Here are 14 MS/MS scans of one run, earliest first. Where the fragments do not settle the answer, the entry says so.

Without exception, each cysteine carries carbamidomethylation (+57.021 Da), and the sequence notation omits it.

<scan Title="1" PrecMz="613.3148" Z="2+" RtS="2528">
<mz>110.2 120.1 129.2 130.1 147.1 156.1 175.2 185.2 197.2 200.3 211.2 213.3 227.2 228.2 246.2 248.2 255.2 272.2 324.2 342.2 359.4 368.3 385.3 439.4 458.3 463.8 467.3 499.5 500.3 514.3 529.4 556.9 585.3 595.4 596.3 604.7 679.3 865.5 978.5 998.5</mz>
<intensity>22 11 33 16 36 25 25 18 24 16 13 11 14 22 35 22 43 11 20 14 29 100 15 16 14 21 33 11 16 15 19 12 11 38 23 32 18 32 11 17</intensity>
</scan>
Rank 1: FYRPDGEITK (90%)
Formula: C56H84N14O17
Share of listed intensity explained: 27%
Measured neutral mass: 1224.615 Da
Peak annotations: 147.1 (y1) | 248.2 (y2) | 458.3 (y8^2) | 467.3 (b3) | 679.3 (b5) | 865.5 (b7) | 978.5 (b8) | 129.2 (y1-H2O) | 439.4 (a3) | 604.7 (p-H2O^2)

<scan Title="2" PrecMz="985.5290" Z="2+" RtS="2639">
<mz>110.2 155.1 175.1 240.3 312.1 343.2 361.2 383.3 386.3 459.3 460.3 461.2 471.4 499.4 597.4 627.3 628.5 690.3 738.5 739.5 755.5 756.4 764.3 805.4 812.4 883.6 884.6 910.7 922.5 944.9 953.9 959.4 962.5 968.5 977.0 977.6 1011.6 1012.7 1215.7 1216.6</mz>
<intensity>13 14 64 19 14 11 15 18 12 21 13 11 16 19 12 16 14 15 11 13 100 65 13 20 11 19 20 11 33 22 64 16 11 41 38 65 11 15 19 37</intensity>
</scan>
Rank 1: [+26.0157]-KGSSLQQGFQKPAQAVNR (85%) / something unlisted (15%)
Share of listed intensity explained: 40%
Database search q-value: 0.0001
Measured neutral mass: 1969.043 Da
Peak annotations: 175.1 (y1) | 459.3 (y4) | 883.6 (y8) | 1011.6 (y9) | 155.1 (b1) | 386.3 (b4) | 499.4 (b5) | 627.3 (b6) | 812.4 (b8) | 959.4 (b9) | 471.4 (a5) | 738.5 (b7-NH3 or y7-NH3) | 755.5 (y7 or b7) | 1215.7 (y11 or b11) | 977.0 (p-H2O^2)

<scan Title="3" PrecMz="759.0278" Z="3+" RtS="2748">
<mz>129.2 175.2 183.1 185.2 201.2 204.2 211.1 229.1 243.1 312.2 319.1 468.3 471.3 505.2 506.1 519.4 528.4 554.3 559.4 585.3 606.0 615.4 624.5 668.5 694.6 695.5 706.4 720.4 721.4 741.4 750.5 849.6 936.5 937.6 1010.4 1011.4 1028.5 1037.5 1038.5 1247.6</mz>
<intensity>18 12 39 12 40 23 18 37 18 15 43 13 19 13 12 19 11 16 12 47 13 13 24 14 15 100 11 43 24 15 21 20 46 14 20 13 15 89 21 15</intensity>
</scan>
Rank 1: VENKNPGN[+0.9840]SSPITSESNSIDGK (80%) / VEN[+0.9840]KNPGNSSPITSESNSIDGK (5%) / something unlisted (15%)
Measured neutral mass: 2274.062 Da
Peak annotations, assuming the first: 204.2 (y2) | 319.1 (y3) | 720.4 (y7) | 849.6 (y8) | 936.5 (y9) | 1037.5 (y10) | 1247.6 (y12) | 624.5 (y12^2) | 229.1 (b2) | 471.3 (b4) | 585.3 (b5) | 1028.5 (b10) | 129.2 (y1-H2O) | 211.1 (b2-H2O) | 1010.4 (b10-H2O) | 554.3 (b11-H2O^2) | 201.2 (a2) | 519.4 (y5 or y10^2) | 615.4 (y6-H2O or y12-H2O^2) | 937.6 (y9 13C) | 1038.5 (y10 13C)

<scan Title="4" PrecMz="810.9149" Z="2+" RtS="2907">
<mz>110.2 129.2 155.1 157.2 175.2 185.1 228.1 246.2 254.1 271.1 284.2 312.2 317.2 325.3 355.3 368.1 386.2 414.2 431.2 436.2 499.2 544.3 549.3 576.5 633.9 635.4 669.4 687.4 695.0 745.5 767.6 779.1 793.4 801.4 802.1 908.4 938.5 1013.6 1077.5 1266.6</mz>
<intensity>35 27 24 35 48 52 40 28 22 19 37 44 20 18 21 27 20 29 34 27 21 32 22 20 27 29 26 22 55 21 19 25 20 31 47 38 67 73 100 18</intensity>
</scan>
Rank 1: LAVAN[+0.9840]NVHNFVEHR (65%) / LAVANN[+0.9840]VHNFVEHR (30%)
Measured neutral mass: 1619.815 Da
Peak annotations, assuming the first: 175.2 (y1) | 312.2 (y2) | 687.4 (y5) | 801.4 (y6) | 938.5 (y7) | 576.5 (y9^2) | 1266.6 (y10) | 633.9 (y10^2) | 185.1 (b2) | 284.2 (b3) | 355.3 (b4) | 745.5 (y13-H2O^2) | 157.2 (a2) | 669.4 (y11^2 or y5-H2O) | 802.1 (p-H2O^2) | 110.2 (immonium H)

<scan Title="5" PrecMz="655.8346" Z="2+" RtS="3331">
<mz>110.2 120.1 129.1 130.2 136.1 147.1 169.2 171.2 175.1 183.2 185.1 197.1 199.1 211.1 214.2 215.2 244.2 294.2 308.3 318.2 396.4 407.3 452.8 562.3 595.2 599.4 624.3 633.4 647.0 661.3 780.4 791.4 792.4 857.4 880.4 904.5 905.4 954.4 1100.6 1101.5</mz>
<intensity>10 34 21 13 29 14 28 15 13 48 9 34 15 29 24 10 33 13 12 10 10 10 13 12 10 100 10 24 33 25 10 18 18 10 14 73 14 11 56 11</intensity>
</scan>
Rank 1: LPPVPEW[+31.9898]SEPK (85%) / something unlisted (15%)
Formula: C61H91N13O19
Share of listed intensity explained: 57%
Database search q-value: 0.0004
From protein: Uncharacterized protein (SPN3US_0098, G5DEJ1)
Measured neutral mass: 1309.655 Da
Peak annotations: 147.1 (y1) | 244.2 (y2) | 904.5 (y7) | 452.8 (y7^2) | 1100.6 (y9) | 599.4 (y10^2) | 211.1 (b2) | 308.3 (b3) | 407.3 (b4) | 633.4 (b6) | 129.1 (y1-H2O) | 661.3 (y5-NH3) | 183.2 (a2) | 647.0 (p-H2O^2) | 905.4 (y7 13C) | 1101.5 (y9 13C)

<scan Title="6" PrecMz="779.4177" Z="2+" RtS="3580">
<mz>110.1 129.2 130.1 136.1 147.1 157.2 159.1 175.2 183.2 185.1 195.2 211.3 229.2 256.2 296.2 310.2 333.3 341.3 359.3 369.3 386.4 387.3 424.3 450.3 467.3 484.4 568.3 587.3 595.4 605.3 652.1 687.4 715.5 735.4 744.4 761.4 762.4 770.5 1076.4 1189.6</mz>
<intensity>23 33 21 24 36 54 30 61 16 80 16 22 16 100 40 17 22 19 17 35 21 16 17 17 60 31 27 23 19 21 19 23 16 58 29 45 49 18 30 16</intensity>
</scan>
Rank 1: ALALLN[+0.9840]EKGENAWK (55%) / ALALLNEKGEN[+0.9840]AWK (25%) / something unlisted (20%)
Measured neutral mass: 1556.821 Da
Peak annotations, assuming the first: 147.1 (y1) | 333.3 (y2) | 1076.4 (y9) | 1189.6 (y10) | 595.4 (y10^2) | 652.1 (y11^2) | 185.1 (b2) | 256.2 (b3) | 369.3 (b4) | 129.2 (y1-H2O) | 157.2 (a2) | 341.3 (a4) | 687.4 (y12^2 or y6-NH3) | 770.5 (p-H2O^2) | 159.1 (immonium W)

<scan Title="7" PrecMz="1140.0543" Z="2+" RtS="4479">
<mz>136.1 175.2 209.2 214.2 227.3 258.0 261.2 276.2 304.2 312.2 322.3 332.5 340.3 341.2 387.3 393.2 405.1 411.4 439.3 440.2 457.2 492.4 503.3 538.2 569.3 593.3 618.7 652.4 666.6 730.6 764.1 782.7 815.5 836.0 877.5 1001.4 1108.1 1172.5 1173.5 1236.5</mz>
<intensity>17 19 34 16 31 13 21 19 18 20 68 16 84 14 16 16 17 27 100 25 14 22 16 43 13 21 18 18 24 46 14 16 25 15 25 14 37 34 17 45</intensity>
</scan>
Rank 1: [+26.0157]-ISLVVNYDIPM[+15.9949]DSESYVHR (90%)
Share of listed intensity explained: 58%
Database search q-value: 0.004
Measured neutral mass: 2278.094 Da
Peak annotations: 175.2 (y1) | 877.5 (y7) | 1236.5 (y10) | 227.3 (b2) | 340.3 (b3) | 439.3 (b4) | 538.2 (b5) | 652.4 (b6) | 815.5 (b7) | 393.2 (y3-H2O) | 666.6 (y11-H2O^2) | 209.2 (b2-H2O) | 322.3 (b3-H2O) | 312.2 (y2 or a3) | 411.4 (y3 or a4) | 136.1 (immonium Y) | 440.2 (b4 13C)

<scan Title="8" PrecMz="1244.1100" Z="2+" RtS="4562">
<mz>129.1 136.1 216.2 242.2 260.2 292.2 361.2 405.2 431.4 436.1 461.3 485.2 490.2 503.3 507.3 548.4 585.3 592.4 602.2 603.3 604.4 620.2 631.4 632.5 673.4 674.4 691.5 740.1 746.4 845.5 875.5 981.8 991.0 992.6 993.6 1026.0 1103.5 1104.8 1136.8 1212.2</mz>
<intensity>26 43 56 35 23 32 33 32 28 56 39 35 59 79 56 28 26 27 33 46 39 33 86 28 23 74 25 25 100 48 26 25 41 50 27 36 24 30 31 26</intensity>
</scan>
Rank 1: NTYGALASM[+15.9949]ELAQ[+0.9840]QFVDKNELK (40%) / NTYGALASM[+15.9949]ELAQQ[+0.9840]FVDKNELK (30%) / NTYGALASM[+15.9949]ELAQQFVDKNELK via the M+1 peak (25%)
Measured neutral mass: 2486.205 Da
Peak annotations, assuming the first: 260.2 (y2) | 503.3 (y4) | 631.4 (y5) | 746.4 (y6) | 845.5 (y7) | 992.6 (y8) | 991.0 (y17^2) | 1136.8 (y20^2) | 216.2 (b2) | 436.1 (b4) | 507.3 (b5) | 620.2 (b6) | 691.5 (b7) | 129.1 (y1-H2O) | 242.2 (y2-H2O) | 361.2 (b3-H2O) | 490.2 (b5-NH3) | 603.3 (b6-NH3) | 673.4 (b7-H2O) | 674.4 (b7-NH3) | 592.4 (a6) | 136.1 (immonium Y) | 632.5 (y5 13C) | 993.6 (y8 13C)

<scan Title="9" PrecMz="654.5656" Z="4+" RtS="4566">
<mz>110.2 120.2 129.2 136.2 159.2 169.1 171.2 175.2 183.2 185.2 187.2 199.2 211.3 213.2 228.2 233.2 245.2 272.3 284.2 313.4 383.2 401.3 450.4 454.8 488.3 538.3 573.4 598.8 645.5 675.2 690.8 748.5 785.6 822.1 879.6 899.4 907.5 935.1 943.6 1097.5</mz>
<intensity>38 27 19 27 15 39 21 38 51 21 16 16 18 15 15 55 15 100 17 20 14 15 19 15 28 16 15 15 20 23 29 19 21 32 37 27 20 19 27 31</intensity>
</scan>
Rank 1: MIAEM[+15.9949]HQDFDALNILRPDSEPR via the M+1 peak (95%)
Formula: C111H176N32O37S2
Share of listed intensity explained: 45%
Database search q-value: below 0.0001
Measured neutral mass: 2614.233 Da (M+1 peak)
Peak annotations: 175.2 (y1) | 272.3 (y2) | 401.3 (y3) | 488.3 (y4) | 598.8 (y10^2) | 690.8 (y12^2) | 748.5 (y13^2) | 822.1 (y14^2) | 879.6 (y15^2) | 943.6 (y16^2) | 675.2 (y17^3) | 245.2 (b2) | 383.2 (y3-H2O) | 110.2 (immonium H) | 120.2 (immonium F)

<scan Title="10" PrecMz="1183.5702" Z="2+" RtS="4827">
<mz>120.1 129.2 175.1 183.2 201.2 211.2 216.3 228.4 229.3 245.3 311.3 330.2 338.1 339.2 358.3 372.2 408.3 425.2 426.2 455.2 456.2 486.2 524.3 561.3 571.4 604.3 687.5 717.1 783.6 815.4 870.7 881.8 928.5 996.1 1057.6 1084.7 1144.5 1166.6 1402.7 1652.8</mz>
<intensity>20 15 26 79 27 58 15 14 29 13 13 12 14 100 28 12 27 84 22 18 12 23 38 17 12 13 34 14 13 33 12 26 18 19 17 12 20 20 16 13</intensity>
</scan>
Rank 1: [+42.0106]-SVFPIQSYSGNSELQYVSYR (60%) / something unlisted (40%)
Measured neutral mass: 2365.126 Da
Peak annotations: 175.1 (y1) | 338.1 (y2) | 425.2 (y3) | 524.3 (y4) | 687.5 (y5) | 815.4 (y6) | 928.5 (y7) | 1057.6 (y8) | 1144.5 (y9) | 1402.7 (y12) | 1652.8 (y14) | 996.1 (y17^2) | 229.3 (b2) | 211.2 (b2-H2O) | 358.3 (b3-H2O) | 455.2 (b4-H2O) | 201.2 (a2) | 783.6 (y13^2 or b7-H2O) | 120.1 (immonium F) | 426.2 (y3 13C)

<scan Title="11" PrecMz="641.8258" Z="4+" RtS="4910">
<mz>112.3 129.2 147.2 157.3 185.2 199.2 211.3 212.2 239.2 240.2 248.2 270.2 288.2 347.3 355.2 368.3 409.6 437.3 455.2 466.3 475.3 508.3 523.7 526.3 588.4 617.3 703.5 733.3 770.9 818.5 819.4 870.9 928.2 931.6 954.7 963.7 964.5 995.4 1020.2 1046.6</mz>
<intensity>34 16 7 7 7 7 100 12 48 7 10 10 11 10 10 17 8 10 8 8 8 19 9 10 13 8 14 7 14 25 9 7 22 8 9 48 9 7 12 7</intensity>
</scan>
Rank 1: [+26.0157]-VLESAIANAEHNDGADIDDLKVTK (85%) / something unlisted (15%)
Share of listed intensity explained: 78%
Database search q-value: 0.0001
Measured neutral mass: 2563.274 Da
Peak annotations: 147.2 (y1) | 248.2 (y2) | 347.3 (y3) | 475.3 (y4) | 588.4 (y5) | 703.5 (y6) | 818.5 (y7) | 409.6 (y7^2) | 931.6 (y8) | 466.3 (y8^2) | 1046.6 (y9) | 770.9 (y14^2) | 870.9 (y16^2) | 928.2 (y17^2) | 963.7 (y18^2) | 1020.2 (y19^2) | 733.3 (y21^3) | 239.2 (b2) | 368.3 (b3) | 455.2 (b4) | 526.3 (b5) | 129.2 (y1-H2O) | 954.7 (y18-H2O^2) | 437.3 (b4-H2O) | 508.3 (b5-H2O) | 211.3 (a2) | 819.4 (y7 13C)

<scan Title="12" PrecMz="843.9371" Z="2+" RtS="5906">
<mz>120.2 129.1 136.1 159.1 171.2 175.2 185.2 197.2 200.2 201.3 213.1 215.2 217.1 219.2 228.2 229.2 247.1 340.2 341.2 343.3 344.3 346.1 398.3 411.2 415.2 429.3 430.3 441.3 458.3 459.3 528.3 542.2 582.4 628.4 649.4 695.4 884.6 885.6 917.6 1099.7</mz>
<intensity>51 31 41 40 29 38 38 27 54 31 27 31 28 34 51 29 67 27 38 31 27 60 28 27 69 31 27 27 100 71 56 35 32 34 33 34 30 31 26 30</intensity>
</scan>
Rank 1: DMVLETLNAAGIPWR via the M+1 peak (95%)
Formula: C75H120N20O22S
Share of listed intensity explained: 30%
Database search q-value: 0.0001
Measured neutral mass: 1685.860 Da (M+1 peak)
Peak annotations: 175.2 (y1) | 458.3 (y3) | 628.4 (y5) | 884.6 (y8) | 247.1 (b2) | 346.1 (b3) | 343.3 (y2-H2O) | 219.2 (a2) | 441.3 (b4-H2O or y3-NH3) | 159.1 (immonium W)

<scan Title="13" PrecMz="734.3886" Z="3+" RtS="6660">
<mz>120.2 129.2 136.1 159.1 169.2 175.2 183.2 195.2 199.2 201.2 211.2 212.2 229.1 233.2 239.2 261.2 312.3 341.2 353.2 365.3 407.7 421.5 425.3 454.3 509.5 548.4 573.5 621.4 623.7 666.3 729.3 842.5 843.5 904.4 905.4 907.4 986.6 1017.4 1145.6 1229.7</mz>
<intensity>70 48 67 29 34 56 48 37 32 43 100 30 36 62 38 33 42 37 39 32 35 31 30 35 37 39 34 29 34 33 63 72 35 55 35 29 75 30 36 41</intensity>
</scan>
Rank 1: M[+15.9949]LKPNELITGALNW[+31.9898]FLHR (85%) / something unlisted (15%)
Formula: C100H157N27O27S
Share of listed intensity explained: 50%
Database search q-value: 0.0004
From protein: Uncharacterized protein (SPN3US_0208, G5DEV1)
Measured neutral mass: 2200.144 Da
Peak annotations: 175.2 (y1) | 312.3 (y2) | 425.3 (y3) | 904.4 (y6) | 1017.4 (y7) | 509.5 (y7^2) | 1145.6 (y9) | 573.5 (y9^2) | 623.7 (y10^2) | 454.3 (y11^3) | 907.4 (y15^2) | 261.2 (b2) | 195.2 (b3^2) | 729.3 (b6) | 365.3 (b6^2) | 842.5 (b7) | 233.2 (a2) | 120.2 (immonium F) | 843.5 (b7 13C) | 905.4 (y6 13C)

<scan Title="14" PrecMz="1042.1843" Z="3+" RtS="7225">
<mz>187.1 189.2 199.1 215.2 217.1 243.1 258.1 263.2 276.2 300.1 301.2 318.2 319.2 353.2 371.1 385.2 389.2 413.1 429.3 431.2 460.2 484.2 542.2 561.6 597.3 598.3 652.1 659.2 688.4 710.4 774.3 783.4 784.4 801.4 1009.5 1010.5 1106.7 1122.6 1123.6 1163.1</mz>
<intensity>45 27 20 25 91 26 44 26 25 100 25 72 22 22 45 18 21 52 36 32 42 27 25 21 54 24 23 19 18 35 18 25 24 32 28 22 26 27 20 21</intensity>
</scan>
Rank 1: SETIEQLIAEDETLDAN[+0.9840]ELGEILHAIEK (70%) / something unlisted (30%)
Measured neutral mass: 3123.531 Da
Peak annotations: 276.2 (y2) | 389.2 (y3) | 460.2 (y4) | 597.3 (y5) | 710.4 (y6) | 1009.5 (y9) | 1122.6 (y10) | 217.1 (b2) | 318.2 (b3) | 431.2 (b4) | 688.4 (b6) | 801.4 (b7) | 199.1 (b2-H2O) | 300.1 (b3-H2O) | 413.1 (b4-H2O) | 542.2 (b5-H2O) | 783.4 (b7-H2O) | 598.3 (y5 13C) | 1010.5 (y9 13C) | 1123.6 (y10 13C)

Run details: The origin of the sample is Salmonella phage SPN3US. The enzyme used for digestion was trypsin. Note that the instrument was Orbitrap Fusion Lumos. Fragments were measured at unit resolution, so match them within 0.5 m/z.